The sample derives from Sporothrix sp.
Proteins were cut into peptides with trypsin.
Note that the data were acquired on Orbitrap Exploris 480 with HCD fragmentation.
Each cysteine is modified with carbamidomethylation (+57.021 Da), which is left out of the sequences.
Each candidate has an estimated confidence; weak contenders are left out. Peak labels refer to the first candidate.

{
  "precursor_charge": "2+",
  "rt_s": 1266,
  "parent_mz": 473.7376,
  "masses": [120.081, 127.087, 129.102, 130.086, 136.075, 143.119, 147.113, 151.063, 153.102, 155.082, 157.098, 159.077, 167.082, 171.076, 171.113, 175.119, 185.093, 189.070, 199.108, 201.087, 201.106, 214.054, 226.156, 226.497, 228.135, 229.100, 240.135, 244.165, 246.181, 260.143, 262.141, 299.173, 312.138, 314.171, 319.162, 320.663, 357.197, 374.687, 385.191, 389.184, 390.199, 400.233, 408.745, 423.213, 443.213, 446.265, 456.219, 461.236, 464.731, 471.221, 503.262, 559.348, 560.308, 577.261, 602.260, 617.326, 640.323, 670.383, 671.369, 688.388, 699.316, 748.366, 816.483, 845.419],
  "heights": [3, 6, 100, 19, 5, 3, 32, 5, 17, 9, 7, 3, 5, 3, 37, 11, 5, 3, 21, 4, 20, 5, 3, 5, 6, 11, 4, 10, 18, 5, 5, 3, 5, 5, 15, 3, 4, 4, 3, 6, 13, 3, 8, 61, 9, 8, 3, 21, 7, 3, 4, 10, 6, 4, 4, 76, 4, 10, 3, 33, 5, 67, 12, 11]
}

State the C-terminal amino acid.
That is lysine (K).

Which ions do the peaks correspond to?
y1 147.11 | y2 262.14 | y3 319.16 | y4 390.20 | y5 461.24 | y6 560.31 | y7 617.33 | y8 748.37 | y8^2+ 374.69 | y9 845.42 | y9^2+ 423.21 | b2 199.11 | y1-H2O 129.10 | y1-NH3 130.09 | b3-H2O 312.14 | a2 171.11 | p-H2O^2+ 464.73 | int. GV 157.10 | int. MG 189.07 | int. PM-CO 201.11 | int. GVA 228.14 | int. PM 229.10 | int. GVAA 299.17 | int. PMGV 385.19

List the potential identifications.
TPMGVAAGDK
Conf.: 0.99

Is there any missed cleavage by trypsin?
No site was missed.

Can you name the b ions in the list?
b2.